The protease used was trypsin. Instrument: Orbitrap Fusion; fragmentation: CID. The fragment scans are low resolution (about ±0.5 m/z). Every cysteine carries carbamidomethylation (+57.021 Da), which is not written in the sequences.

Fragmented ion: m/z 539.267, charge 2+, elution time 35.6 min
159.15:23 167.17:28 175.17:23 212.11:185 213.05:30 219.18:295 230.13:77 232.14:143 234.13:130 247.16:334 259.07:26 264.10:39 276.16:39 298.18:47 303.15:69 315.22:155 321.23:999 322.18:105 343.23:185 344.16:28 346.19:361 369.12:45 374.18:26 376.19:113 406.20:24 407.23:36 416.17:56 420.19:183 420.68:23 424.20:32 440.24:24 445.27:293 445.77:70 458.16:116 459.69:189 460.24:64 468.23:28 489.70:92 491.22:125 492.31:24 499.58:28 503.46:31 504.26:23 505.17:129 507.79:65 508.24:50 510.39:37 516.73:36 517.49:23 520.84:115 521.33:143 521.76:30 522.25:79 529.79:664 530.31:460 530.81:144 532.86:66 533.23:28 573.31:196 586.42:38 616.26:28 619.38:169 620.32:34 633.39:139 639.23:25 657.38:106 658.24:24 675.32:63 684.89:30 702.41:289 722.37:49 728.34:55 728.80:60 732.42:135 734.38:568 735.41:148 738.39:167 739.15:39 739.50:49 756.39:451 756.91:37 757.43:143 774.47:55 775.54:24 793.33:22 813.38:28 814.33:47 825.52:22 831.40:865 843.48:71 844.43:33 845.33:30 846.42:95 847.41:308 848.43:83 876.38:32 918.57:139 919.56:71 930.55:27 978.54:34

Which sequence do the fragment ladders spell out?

With a charge of 2+, the precursor at m/z 539.267 amounts to 1076.519 Da as a neutral molecule.

For the y series, read from the C-terminus and start from water plus a proton (19.018):
y1 175.17: +156.15 = R
y2 232.14: +56.97 = G
y3 346.19: +114.05 = N
y4 445.27: +99.08 = V
y5 573.31: +128.04 = K/Q
y6 702.41: +129.10 = E
y7 831.40: +128.99 = E
y8 978.54: +147.14 = F
The whole peptide (MH+) lies 98.99 above the last y ion, matching V

The b series goes from the N-terminus, and its starting value is a proton (1.007):
b2 247.16: +246.15 = possibly D + M, or F + V, or M(+15.99) + V
b3 376.19: +129.03 = E
b4 505.17: +128.98 = E
b5 633.39: +128.22 = K/Q
b6 732.42: +99.03 = V
b7 846.42: +114.00 = N
Spacing between the final b ion and MH+ minus water: 213.10 = possibly G + R, or N + V

It matches VFEEQVNGR, which is 1076.525 Da by calculation. The masses do not tell K from Q, so that choice is not read from the ladders.

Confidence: 99%
Marked peaks:
y7 831.40
prec-H2O(2+) 529.79
y3 346.19
b2 247.16
a2 219.18
y4 445.27
y6 702.41
y5 573.31
y2 232.14
b5 633.39
b6 732.42
b4 505.17
b3 376.19
b7 846.42
y8(2+) 489.70
y7-NH3 814.33
y8 978.54
y7-H2O 813.38
b5-NH3 616.26
y1 175.17